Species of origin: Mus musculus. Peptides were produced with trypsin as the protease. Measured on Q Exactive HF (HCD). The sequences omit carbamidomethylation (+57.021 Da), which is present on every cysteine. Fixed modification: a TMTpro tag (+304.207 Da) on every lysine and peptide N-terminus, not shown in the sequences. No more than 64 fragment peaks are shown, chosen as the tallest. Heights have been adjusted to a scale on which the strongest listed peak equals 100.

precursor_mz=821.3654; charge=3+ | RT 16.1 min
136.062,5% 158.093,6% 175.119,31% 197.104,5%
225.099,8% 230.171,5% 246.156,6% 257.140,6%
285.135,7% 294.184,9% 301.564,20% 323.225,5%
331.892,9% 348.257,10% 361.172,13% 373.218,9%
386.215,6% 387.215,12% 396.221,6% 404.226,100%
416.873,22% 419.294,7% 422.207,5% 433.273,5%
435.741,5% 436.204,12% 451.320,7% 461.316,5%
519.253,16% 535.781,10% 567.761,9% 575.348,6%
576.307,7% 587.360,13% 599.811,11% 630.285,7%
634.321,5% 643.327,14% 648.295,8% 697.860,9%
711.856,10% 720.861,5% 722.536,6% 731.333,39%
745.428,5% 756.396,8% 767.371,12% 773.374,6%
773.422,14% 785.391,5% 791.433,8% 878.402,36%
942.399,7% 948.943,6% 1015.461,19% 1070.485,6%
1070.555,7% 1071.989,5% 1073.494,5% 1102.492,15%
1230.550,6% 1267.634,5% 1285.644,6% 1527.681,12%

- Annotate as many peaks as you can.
  y4 404.226, y7-64 731.333, y8-64 878.402, y1 175.119, y9-64 1015.461, y5 519.253, y10-64 1102.492, b5-98 773.422, b10-98^2 643.327, b3-98 587.360, b5-98^2 387.215, b5^2 436.204, y14-64 1527.681, b9-98^2 599.811, b8-98^2 535.781, b11-98^2 711.856, b3-98^2 294.184, y6 648.295, internal-SH 225.099, b8-98 1070.555, y6-18 630.285, y8 942.399, internal-HF 285.135, y4-18 386.215, b10-98 1285.644, y11-64 1230.550, y2 246.156, internal-HF-28 257.140, y1-17 158.093, b6-98^2 435.741, b1 461.316, b12-98^2 785.391, internal-SH-28 197.104

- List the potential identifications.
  {"RGS(+79.97)GEPAEQSHFM(+15.99)EDGTAR": "99%"}

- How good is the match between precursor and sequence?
  The m/z should be 821.3624 in theory, so the error is +3.6 ppm.